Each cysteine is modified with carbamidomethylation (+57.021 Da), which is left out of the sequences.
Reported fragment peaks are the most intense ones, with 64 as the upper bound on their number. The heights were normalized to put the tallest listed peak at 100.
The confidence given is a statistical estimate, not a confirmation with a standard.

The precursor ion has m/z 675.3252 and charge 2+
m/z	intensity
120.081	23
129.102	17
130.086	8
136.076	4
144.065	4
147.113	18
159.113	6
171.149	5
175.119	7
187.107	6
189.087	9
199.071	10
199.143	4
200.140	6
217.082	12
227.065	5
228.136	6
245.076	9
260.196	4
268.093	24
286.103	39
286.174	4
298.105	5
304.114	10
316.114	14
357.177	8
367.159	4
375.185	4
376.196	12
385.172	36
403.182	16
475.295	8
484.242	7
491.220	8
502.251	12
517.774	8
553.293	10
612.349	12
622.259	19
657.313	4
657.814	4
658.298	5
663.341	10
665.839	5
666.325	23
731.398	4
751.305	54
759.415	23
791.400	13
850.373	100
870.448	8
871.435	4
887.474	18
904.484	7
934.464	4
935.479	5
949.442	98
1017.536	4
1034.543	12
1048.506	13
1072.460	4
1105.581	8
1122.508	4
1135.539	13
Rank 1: EDAFQFHNTLK
ID confidence: 0.99
Molecular formula: C61H88N16O19
Order taken from the database: E1-D2, H7-T9
Fragment matches:
120.081	23	imm(F)
129.102	17	y1-H2O
130.086	8	y1-NH3
136.076	4	unknown
144.065	4	unknown
147.113	18	y1
159.113	6	unknown
171.149	5	unknown
175.119	7	unknown
187.107	6	unknown
189.087	9	unknown
199.071	10	unknown
199.143	4	unknown
200.140	6	unknown
217.082	12	a2
227.065	5	b2-H2O
228.136	6	unknown
245.076	9	b2
260.196	4	y2
268.093	24	unknown
286.103	39	unknown
286.174	4	unknown
298.105	5	b3-H2O
304.114	10	unknown
316.114	14	b3
357.177	8	unknown
367.159	4	unknown
375.185	4	unknown
376.196	12	unknown
385.172	36	unknown
403.182	16	unknown
475.295	8	unknown
484.242	7	unknown
491.220	8	unknown
502.251	12	unknown
517.774	8	y8²⁺
553.293	10	y9²⁺
612.349	12	y5
622.259	19	unknown
657.313	4	unknown
657.814	4	unknown
658.298	5	unknown
663.341	10	unknown
665.839	5	unknown
666.325	23	p-H2O²⁺
731.398	4	unknown
751.305	54	unknown
759.415	23	y6
791.400	13	unknown
850.373	100	unknown
870.448	8	y7-NH3
871.435	4	unknown
887.474	18	y7
904.484	7	unknown
934.464	4	unknown
935.479	5	unknown
949.442	98	unknown
1017.536	4	unknown
1034.543	12	y8
1048.506	13	unknown
1072.460	4	unknown
1105.581	8	y9
1122.508	4	unknown
1135.539	13	unknown
Likely also present: DTSVVVEMDNSR, 2+, precursor 676.31. Ions: y1 175.119, b3 304.114, y3 376.196, b4 403.182, y4 491.220, b5 502.251, y5 622.259, y6 751.305, y7 850.373, y8 949.442, y9 1048.506, y10 1135.539

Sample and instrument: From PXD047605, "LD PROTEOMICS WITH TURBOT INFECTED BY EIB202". In terms of species, the sample is from Scophthalmus maximus. Experimental condition: material: liver lipid droplets; time: 48 hours post-injection; treatment: PBS injection (control). Digestion of the proteins employed trypsin. MS instrument: Q Exactive HF | fragmentation: HCD.